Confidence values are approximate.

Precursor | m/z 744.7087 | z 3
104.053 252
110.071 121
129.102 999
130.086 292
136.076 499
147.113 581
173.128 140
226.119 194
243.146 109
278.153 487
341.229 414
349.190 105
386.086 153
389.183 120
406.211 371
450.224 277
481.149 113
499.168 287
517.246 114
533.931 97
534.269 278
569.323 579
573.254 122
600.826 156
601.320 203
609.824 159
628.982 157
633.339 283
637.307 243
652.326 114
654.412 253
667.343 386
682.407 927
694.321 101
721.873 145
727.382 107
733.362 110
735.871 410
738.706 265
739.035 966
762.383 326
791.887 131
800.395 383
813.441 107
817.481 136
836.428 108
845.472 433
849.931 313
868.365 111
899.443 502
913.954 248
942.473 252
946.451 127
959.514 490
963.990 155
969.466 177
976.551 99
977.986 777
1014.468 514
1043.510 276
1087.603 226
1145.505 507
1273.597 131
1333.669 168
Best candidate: RAIPMIYNKMDHEVQGAMK
Probability correct: 99%
Next best: none
Mods: none
Molecular formula: C96H158N28O27S3
Calculated monoisotopic mass: 2231.1013 Da
Precursor error: +1.3 ppm
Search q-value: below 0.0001
From protein: Peptidase M16 domain protein (Amuc_0576, B2UPD6)
Measured neutral mass: 2231.104 Da
Labelled peaks:
104.05 Imm-M
110.07 Imm-H
129.10 y1-H2O
130.09 y1-NH3
136.08 Imm-Y
147.11 y1
243.15 internal NK
278.15 y2
341.23 b3
349.19 y3
389.18 y4-NH3
406.21 y4
450.22 y8++
517.25 y5-NH3
534.27 y5
569.32 b5
573.25 y10++
600.83 b10-H2O++
601.32 b10-NH3++
609.82 b10++
633.34 y6
637.31 y11++
654.41 a6
667.34 b11++
682.41 b6
694.32 y12++
735.87 b12++
738.71 p-H2O+++
739.04 p-NH3+++
762.38 y7
791.89 b13-NH3++
800.40 b13++
817.48 a7
845.47 b7
849.93 b14++
899.44 y8
913.95 b15++
942.47 b16++
946.45 y16++
959.51 b8
969.47 b17-NH3++
977.99 b17++
1014.47 y9
1043.51 b18++
1087.60 b9
1145.51 y10
1273.60 y11
1333.67 b11

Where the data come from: Source species: Akkermansia muciniphila ATCC BAA-835. The sample: strain: MucT (ATCC BAA-835); material: cells; medium: basal medium; treatment: vehicle control; time: 12 h. The sample was digested using trypsin. MS instrument: Orbitrap Exploris 480 | fragmentation: HCD.